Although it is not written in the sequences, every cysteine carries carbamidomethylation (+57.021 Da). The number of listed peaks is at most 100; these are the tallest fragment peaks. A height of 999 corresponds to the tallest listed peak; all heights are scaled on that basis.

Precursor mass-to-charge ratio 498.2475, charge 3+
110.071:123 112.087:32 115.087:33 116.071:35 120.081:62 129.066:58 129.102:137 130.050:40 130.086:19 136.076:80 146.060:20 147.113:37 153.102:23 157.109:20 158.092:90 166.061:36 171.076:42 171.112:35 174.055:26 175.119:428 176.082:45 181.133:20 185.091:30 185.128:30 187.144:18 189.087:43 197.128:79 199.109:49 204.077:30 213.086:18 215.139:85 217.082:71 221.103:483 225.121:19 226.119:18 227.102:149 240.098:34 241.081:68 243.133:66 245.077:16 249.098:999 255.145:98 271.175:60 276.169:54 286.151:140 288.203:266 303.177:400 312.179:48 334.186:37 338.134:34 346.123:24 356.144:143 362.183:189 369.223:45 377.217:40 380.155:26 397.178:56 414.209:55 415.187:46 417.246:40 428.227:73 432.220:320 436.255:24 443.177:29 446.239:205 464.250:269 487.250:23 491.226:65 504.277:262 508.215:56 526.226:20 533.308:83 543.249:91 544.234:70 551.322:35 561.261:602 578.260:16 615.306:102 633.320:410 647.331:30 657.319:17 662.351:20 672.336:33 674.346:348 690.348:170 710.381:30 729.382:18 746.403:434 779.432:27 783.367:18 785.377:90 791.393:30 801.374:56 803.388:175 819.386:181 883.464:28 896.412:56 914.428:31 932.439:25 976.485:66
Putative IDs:
1) KFTSPEELEEQR: very strong, 99%
PTMs: none
Elemental formula: C64H101N17O24
Calculated monoisotopic mass: 1491.7205 Da
Error: +0.1 ppm
Matched intensity: 42%
Backbone bonds with an ion: 10 of 11
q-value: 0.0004
Stretches of unproven order: K1-F2
Ion assignments: 112.087: immonium R-NH3, 120.081: immonium F, 157.109: y(1)-H2O, 158.092: y(1)-NH3, 175.119: y(1), 276.169: b(2), 286.151: y(2)-NH3, 303.177: y(2), 338.134: internal-PEE-H2O, 356.144: internal-PEE, 377.217: b(3), 414.209: y(3)-H2O, 432.220: y(3), 436.255: a(4), 443.177: internal-SPEE, 446.239: b(4)-H2O, 464.250: b(4), 543.249: y(4)-H2O, 544.234: y(4)-NH3, 561.261: y(4), 657.319: y(5)-NH3, 662.351: a(6), 672.336: b(6)-H2O, 674.346: y(5), 690.348: b(6), 785.377: y(6)-H2O, 791.393: a(7), 801.374: b(7)-H2O, 803.388: y(6), 819.386: b(7), 914.428: y(7)-H2O, 932.439: y(7)

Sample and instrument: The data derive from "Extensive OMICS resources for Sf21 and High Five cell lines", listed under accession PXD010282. Organisms in this study: Spodoptera frugiperda and Trichoplusia ni. Sample details: strain: Sf21; material: cells; extract: tryptic peptides, high pH reversed-phase prefractionated; method: MaxQuant Andromeda peak list, HCD FTMS. The protease used was trypsin. Processing: isotope clusters collapsed and converted to charge 1; other peaks left as measured.